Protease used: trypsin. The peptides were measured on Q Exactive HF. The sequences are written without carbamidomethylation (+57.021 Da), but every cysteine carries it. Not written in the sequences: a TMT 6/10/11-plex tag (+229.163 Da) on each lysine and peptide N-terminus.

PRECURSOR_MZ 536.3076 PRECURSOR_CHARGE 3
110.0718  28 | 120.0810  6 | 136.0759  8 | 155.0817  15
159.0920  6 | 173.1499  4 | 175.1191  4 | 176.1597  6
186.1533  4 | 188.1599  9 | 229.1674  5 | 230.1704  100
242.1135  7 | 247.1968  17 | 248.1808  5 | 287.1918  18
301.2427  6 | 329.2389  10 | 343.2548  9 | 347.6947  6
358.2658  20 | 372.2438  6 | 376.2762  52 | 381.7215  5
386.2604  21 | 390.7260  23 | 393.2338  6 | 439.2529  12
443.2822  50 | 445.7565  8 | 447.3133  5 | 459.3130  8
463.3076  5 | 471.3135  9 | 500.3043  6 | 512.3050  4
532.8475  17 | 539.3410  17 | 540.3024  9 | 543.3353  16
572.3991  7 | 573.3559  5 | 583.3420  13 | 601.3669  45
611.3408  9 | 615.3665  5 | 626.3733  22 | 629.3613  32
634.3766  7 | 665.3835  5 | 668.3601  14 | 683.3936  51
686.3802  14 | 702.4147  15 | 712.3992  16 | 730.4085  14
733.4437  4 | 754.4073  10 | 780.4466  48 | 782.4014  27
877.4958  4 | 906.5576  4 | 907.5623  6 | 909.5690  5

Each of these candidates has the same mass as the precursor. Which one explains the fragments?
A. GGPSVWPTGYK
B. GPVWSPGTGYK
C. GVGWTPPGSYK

C. b and y ions matched to peaks: 4 for A, 3 for B and 13 for C.

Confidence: firm, 99%
Annotated peaks:
y1 +K 376.2762
y2 +Y 539.3410
y3 +S 626.3733
y4 +G 683.3936
y5 +P 780.4466
y5^2+ 390.7260
y6 +P 877.4958
y6^2+ 439.2529
b1 +G 287.1918
b2 +V 386.2604
b3 +G 443.2822
b4 +W 629.3613
b5 +T 730.4085
y4-18 665.3835
y5-18^2+ 381.7215
b5-18 712.3992
a2 358.2658
a4 601.3669
a5 702.4147
internal PG 155.0817
internal PGS 242.1135
immonium Y 136.0759
immonium W 159.0920
whole tag 230.1704